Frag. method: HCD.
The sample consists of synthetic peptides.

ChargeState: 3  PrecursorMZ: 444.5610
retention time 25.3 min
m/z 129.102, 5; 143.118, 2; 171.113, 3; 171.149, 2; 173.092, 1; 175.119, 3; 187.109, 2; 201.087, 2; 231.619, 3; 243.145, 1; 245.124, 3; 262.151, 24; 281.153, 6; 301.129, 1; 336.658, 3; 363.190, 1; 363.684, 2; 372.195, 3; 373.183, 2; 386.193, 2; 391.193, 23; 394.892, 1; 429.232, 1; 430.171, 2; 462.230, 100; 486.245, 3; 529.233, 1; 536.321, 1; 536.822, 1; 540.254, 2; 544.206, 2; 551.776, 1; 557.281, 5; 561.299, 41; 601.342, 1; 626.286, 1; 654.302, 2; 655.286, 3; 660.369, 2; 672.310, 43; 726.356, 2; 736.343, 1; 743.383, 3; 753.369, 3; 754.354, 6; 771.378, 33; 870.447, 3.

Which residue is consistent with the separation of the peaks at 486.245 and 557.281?
Difference 71.036, in line with alanine (A) (residue mass 71.037).

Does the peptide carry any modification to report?
No, none.

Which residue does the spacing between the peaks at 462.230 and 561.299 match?
Observed 99.069, residue mass 99.068, matched to valine (V).

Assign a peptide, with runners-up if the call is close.
  KNWGADVVAESR: 99%

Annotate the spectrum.
143.12 [int(VA-CO)], 171.11 [int(VA)], 173.09 [int(AE-CO)], 175.12 [y(1)+], 201.09 [int(AE)], 231.62 [y(4)++], 243.15 [b(2)+], 245.12 [y(2)-NH3+], 262.15 [y(2)+], 281.15 [y(5)++], 301.13 [int(NW)], 336.66 [b(6)++], 373.18 [y(3)-H2O+], 386.19 [b(7)++], 391.19 [y(3)+], 430.17 [int(WGAD)], 462.23 [y(4)+], 486.25 [b(4)+], 540.25 [b(5)-NH3+], 557.28 [b(5)+], 561.30 [y(5)+], 654.30 [b(6)-H2O+], 655.29 [b(6)-NH3+], 660.37 [y(6)+], 672.31 [b(6)+], 743.38 [a(7)+], 753.37 [b(7)-H2O+], 754.35 [b(7)-NH3+], 771.38 [b(7)+], 870.45 [b(8)+]

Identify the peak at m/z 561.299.
Peak at m/z 561.299, assigned y(5)+: the last 5 residues (VAESR), charge 1+.

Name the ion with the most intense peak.
Ion y(4)+ is the peak at m/z 462.230: the last 4 residues (AESR), charge 1+.

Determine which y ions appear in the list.
y1, y2, y3, y4, y5 and y6.